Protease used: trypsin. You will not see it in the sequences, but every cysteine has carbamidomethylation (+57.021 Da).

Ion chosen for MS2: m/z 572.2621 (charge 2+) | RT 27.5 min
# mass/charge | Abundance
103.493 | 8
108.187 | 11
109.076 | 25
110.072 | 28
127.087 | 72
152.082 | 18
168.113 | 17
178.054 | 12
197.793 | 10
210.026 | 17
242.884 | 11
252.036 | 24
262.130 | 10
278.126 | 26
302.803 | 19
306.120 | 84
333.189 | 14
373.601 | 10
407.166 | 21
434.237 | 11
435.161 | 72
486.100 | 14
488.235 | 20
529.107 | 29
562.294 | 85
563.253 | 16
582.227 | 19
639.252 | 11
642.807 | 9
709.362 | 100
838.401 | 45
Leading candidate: [Gln->pyro-Glu]-QGHEFGATTGR (confident)
Formula: C48H70N16O17
Calculated monoisotopic mass: 1142.5105 Da
Bonds covered: 7 of 10
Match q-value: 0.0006
Stretches of unproven order: Q1-G2, T9-R11
Annotated peaks: 709.362 y7; 562.294 y6; 306.120 b3; 435.161 b4; 838.401 y8; 110.072 H immonium; 278.126 a3; 407.166 a4; 488.235 y9++; 582.227 b5; 563.253 parent-H2O++; 333.189 y3; 434.237 y4; 639.252 b6